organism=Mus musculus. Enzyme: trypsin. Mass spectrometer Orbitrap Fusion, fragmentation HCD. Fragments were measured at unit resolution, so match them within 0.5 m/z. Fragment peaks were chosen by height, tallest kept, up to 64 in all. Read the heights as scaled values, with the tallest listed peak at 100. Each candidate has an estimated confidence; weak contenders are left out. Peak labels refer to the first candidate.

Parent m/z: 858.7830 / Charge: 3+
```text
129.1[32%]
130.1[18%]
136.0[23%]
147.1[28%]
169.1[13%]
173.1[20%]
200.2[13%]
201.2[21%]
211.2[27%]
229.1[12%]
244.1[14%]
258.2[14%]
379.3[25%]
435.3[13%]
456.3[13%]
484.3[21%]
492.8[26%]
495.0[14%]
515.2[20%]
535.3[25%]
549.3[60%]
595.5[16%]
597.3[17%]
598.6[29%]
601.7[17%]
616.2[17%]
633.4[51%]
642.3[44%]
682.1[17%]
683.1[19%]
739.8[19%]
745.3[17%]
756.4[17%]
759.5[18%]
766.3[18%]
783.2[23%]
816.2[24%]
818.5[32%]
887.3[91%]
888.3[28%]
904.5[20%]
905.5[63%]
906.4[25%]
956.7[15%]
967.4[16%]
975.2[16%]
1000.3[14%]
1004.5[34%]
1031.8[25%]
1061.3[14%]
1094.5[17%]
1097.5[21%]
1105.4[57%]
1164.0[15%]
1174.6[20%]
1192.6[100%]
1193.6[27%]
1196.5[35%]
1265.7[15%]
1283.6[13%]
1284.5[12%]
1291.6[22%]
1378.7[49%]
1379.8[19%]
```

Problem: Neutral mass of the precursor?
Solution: 2573.327 Da, found by subtracting 1.00728 from the m/z and multiplying the difference by 3.

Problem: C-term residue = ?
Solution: Lysine, written K.

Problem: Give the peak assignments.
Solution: y1+ at 147.1; y7+ at 818.5; y8+ at 905.5; y9+ at 1004.5; y10+ at 1105.4; y11+ at 1192.6; y12+ at 1291.6; y13+ at 1378.7; y14++ at 739.8; b7+ at 816.2; b8+ at 887.3; b9++ at 492.8; b10+ at 1097.5; b10++ at 549.3; b11+ at 1196.5; b12+ at 1283.6; b12++ at 642.3; y1-H2O+ at 129.1; y2-NH3+ at 229.1; y11-H2O+ at 1174.6; b9-NH3+ at 967.4; b12-H2O++ at 633.4; b8+ M+1 at 888.3; y8+ M+1 at 906.4; y11+ M+1 at 1193.6; b12+ M+1 at 1284.5; y13+ M+1 at 1379.8

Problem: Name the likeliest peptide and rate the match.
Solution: SSDNRQQAPLVSVSTVSEEVSKVK
Confidence: almost certain

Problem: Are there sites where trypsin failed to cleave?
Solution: It contains 2, located after R5 and K22.

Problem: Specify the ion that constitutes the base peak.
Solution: mz=1192.6; ion=y11+; description=the last 11 residues (STVSEEVSKVK), charge 1+